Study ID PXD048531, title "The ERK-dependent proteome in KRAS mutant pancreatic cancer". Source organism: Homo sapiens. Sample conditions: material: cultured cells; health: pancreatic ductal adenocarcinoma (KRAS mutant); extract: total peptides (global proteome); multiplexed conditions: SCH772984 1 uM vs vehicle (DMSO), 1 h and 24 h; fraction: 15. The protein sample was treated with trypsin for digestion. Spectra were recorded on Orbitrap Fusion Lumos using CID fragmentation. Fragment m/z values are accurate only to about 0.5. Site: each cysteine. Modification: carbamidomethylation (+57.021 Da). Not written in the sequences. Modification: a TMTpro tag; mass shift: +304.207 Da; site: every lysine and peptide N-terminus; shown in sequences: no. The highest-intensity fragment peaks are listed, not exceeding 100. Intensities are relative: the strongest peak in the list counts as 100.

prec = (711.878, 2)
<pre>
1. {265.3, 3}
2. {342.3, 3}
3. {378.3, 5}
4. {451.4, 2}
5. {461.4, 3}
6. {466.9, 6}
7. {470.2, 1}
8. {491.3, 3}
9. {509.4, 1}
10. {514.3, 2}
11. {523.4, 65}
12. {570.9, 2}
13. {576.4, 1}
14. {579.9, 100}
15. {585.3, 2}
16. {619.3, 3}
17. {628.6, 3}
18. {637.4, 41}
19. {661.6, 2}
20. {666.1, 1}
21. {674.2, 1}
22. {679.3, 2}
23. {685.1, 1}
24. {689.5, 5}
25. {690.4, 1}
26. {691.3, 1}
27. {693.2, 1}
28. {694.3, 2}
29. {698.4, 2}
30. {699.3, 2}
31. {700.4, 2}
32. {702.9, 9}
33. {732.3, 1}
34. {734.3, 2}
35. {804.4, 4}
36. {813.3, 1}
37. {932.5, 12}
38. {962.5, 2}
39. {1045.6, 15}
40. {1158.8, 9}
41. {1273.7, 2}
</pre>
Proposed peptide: GVDLDQLLDM
Certainty: high, 99%
Competing matches: n/a
Mods: only the fixed ones | Molecular formula: C55[13C]7H104N12[15N]2O21S | Theoretical neutral mass: 1421.7397 Da | Matched intensity: 24% | Bond coverage: 8 of 9 | From protein: Small ribosomal subunit protein uS19 (RPS15, P62841) | Protein positions: 19-28 | Taxon: Homo sapiens | Observed mass: 1421.741 Da | Peptide ends: one end was not made by the enzyme | Order taken from the database: G1-V2
Labelled peaks: 1045.6 [b7]; 932.5 [b6]; 702.9 [p-H2O 2+]; 1158.8 [b8]; 689.5 [b4]; 378.3 [y3]; 804.4 [b5]; 491.3 [y4]; 461.4 [b2]; 265.3 [y2]; 619.3 [y5]; 1273.7 [b9]; 734.3 [y6]; 962.5 [y8]; 576.4 [b3]; 690.4 [b4 isotope]